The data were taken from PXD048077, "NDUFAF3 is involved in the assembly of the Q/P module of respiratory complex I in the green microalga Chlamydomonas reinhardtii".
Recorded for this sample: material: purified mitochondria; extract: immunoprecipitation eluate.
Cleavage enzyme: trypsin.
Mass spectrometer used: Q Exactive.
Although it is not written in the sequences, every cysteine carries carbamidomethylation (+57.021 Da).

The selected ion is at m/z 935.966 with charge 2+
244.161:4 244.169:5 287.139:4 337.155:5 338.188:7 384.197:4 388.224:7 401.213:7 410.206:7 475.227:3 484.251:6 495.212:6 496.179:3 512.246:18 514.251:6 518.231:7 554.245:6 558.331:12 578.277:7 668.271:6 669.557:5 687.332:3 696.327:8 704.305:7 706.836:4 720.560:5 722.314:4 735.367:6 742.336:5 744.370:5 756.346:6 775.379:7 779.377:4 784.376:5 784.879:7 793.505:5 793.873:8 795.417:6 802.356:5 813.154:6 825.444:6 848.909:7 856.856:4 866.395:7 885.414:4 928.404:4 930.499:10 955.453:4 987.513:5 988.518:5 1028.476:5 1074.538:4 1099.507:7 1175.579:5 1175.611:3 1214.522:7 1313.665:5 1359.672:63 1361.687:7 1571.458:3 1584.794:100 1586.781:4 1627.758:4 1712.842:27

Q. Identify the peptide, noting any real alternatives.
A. {"SAQPQPSTSGSADVAVGSPK": "high"}

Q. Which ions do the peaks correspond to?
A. 1584.79 [y17], 1359.67 [y15], 1712.84 [y18], 512.25 [b5], 558.33 [y6], 930.50 [y10], 696.33 [b7], 784.88 [y17-NH3^2+ isotope], 388.22 [y4], 1099.51 [b12], 866.40 [b9-H2O], 1214.52 [b13], 410.21 [internal PQPS], 495.21 [b5-NH3], 484.25 [a5], 735.37 [y16-H2O^2+], 825.44 [y9-H2O], 744.37 [y16^2+], 988.52 [y11 isotope], 987.51 [y11], 1175.58 [y13], 1028.48 [b11], 784.38 [y17-NH3^2+], 244.17 [y2], 287.14 [b3], 1074.54 [y12], 779.38 [b8-H2O], 1627.76 [b18]

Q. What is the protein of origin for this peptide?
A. Large ribosomal subunit protein bL12 C-terminal domain-containing protein (CHLRE_06g293700v5, A8JFK9), residues 36 to 55.

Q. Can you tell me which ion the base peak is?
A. The ion at m/z 1584.794 is y17, corresponding to the last 17 residues (PQPSTSGSADVAVGSPK), charge 1+.

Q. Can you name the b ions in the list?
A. b3, b5, b7, b11, b12, b13 and b18.